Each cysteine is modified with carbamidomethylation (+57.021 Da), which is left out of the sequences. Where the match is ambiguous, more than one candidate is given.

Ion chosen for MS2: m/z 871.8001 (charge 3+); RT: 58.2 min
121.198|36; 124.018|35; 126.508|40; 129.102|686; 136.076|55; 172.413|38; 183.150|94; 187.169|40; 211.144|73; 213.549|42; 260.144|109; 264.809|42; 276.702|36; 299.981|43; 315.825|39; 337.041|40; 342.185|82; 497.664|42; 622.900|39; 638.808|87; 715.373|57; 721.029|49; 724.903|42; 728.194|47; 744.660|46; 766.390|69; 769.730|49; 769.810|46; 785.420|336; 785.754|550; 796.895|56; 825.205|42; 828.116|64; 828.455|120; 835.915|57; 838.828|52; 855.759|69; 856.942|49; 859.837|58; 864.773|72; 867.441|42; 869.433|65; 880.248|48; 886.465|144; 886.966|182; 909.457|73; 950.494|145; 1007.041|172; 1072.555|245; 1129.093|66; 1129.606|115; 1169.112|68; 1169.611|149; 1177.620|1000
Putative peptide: MKPLMLQGHERAITQIKYNREG 0.90
Modified residues: none | Elemental formula: C113H189N35O32S2 | Theoretical neutral mass: 2612.3679 Da | Bonds covered: 9 of 21 | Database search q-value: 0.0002 | Protein match: Eukaryotic translation initiation factor 3 subunit I (LOC113494477, A0A7E5VK21) | Protein positions: 1-22 | Species: Trichoplusia ni | Order not fixed by the main ion series: G8-E10, R11-I16, K17-G22
Fragment assignments: 766.390 y6, 724.903 y12++, 886.465 y15++, 950.494 y16++, 1007.041 y17++, 1072.555 y18++, 1129.093 y19++, 1177.620 y20++, 785.420 y20+++, 828.116 y21+++, 260.144 b2, 1169.112 y20-NH3++, 342.185 internal PLM, 136.076 imm Y, 785.754 y20+++ isotope, 828.455 y21+++ isotope, 886.966 y15++ isotope, 1169.611 y20-NH3++ isotope

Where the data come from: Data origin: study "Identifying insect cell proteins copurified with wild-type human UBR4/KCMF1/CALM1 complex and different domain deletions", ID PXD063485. The material is from Trichoplusia ni. Recorded for this sample: strain: High Five cells; material: purified recombinant human UBR4/KCMF1/CALM1 complex with copurified insect proteins; extract: HisTrap affinity and size-exclusion purification. enzyme=Asp-N. The spectra come from Orbitrap Exploris 480, and fragmentation was by HCD.